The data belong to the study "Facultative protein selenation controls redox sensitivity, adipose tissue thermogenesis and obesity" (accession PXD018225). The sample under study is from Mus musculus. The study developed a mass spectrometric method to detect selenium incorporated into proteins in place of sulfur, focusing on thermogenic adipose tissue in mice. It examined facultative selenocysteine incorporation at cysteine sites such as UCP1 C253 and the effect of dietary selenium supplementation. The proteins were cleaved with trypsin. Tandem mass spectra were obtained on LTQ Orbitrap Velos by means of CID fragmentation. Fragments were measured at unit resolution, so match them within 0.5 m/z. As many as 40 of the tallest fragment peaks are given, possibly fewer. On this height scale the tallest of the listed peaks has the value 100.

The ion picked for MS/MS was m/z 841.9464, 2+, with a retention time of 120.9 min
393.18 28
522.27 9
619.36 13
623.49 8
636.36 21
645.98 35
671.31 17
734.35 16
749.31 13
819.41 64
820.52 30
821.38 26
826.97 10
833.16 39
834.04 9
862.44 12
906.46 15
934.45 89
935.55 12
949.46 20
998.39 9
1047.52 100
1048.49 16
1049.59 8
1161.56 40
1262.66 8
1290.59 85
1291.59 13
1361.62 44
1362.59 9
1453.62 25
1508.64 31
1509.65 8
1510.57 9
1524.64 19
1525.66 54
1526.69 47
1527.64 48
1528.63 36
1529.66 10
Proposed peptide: [+229.1629]-C[+125.0477]LYSLINEAFR
ID confidence: confident, 99%
Alternative assignments: none
Modified residues: a TMT 6/10/11-plex tag on the N-terminus and N-ethylmaleimide on C1; Chemical formula: C74[13C]4H120N17[15N]O21S; Theoretical neutral mass: 1681.8701 Da; Error: +4.9 ppm; Explained intensity: 59%; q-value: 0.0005; Protein's organism: Mus musculus
Fragment annotation:
* 393.18 = y3+
* 522.27 = y4+
* 636.36 = y5+
* 749.31 = y6+
* 862.44 = y7+
* 949.46 = y8+
* 734.35 = b3+
* 821.38 = b4+
* 934.45 = b5+
* 1047.52 = b6+
* 1161.56 = b7+
* 1290.59 = b8+
* 1361.62 = b9+
* 1508.64 = b10+
* 906.46 = a5+
* 1262.66 = a8+
* 833.16 = precursor-H2O++
* 935.55 = b5+ 13C
* 1048.49 = b6+ 13C
* 1291.59 = b8+ 13C
* 1362.59 = b9+ 13C
* 1509.65 = b10+ 13C